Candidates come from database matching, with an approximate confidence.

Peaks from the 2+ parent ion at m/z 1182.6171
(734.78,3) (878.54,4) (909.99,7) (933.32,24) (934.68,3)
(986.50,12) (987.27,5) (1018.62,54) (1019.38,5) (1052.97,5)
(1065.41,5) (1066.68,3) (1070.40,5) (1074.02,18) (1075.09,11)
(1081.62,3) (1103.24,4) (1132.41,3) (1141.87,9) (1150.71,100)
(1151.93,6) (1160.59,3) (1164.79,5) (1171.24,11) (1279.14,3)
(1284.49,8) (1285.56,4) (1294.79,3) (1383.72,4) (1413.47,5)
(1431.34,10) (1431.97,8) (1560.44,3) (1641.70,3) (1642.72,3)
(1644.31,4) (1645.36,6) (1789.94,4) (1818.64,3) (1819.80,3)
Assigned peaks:
y9: 933.32
y10 +H: 1070.40
y11 +T: 1171.24
y12 +I: 1284.49
y13 +V: 1383.72
y18^2+: 1018.62
b12: 1431.34
b14 +PI: 1641.70
b19^2+: 1074.02
b12-H2O: 1413.47
y12 13C: 1285.56
b14 13C: 1642.72
Best candidate: TNIPFM(+15.99)FNVITHPIFVSGDAK
Confidence: very strong, 99%
Mods: oxidation on M6
Chemical formula: C110H166N26O30S
Monoisotopic mass: 2363.1984 Da
Error: +9.0 ppm
Share of listed intensity explained: 39%
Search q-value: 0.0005
Protein match: Pyruvate carboxylase (C8U37_10548, A0A2T5IMW3)
Organism: Trichococcus patagoniensis
Measured neutral mass: 2363.220 Da

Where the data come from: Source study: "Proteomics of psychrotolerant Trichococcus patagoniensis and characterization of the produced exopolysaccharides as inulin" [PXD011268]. The sample under study is from Trichococcus patagoniensis. Recorded for this sample: strain: DSM 18806T; material: cells; treatment: growth at 30 °C; extract: French press lysate, in-gel tryptic digest; fraction: gel slice a. Proteins were proteolysed with trypsin. The peptide ions were fragmented by CID; the mass spectrometer was LTQ Orbitrap. Fragment m/z values are accurate only to about 0.5.